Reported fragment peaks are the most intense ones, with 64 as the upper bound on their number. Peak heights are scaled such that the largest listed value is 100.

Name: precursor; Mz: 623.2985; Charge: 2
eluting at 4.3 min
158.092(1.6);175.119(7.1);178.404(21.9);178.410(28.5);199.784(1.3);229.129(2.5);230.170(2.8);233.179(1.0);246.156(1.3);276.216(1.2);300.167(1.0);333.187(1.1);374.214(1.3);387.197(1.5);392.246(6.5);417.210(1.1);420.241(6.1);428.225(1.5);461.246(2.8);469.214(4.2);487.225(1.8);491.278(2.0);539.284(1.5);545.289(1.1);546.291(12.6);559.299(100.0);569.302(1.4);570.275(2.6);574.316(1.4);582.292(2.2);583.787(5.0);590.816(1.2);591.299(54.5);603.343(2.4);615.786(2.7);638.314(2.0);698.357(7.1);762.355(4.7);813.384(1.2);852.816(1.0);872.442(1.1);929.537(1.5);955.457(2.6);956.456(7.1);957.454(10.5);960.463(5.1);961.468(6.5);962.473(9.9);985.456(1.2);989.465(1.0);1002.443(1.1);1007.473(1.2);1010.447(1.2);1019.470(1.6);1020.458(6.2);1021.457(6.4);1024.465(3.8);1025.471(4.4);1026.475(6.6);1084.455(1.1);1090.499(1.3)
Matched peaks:
* 175.12 = y1
* 246.16 = y2
* 374.21 = y3
* 461.25 = y4
* 420.24 = b1
* 491.28 = b2
* 638.31 = b3
* 158.09 = y1-NH3
* 229.13 = y2-NH3
* 762.36 = y7-CH4SO
* 574.32 = b3-CH4SO
* 1007.47 = b7-CH4SO
* 392.25 = a1
* 591.30 = prec-CH4SO²⁺
Rank 1: (tmtpro)-DAM(ox)M(ox)SQAR
Posterior probability: 90%
Formula: C42[13C]7H85N13[15N]2O18S2; Calculated mass: 1244.5814 Da; Bond coverage: 7 of 7; From protein: Protein O-mannose kinase (POMK, Q9H5K3); Location: 340-347; Neutral mass: 1244.582 Da; Order not fixed by the main ion series: none

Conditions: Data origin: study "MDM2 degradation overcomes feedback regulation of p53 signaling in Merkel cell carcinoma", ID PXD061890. Sample origin: Homo sapiens. Digest: trypsin. Instrument: Orbitrap Fusion Lumos; fragmentation: HCD.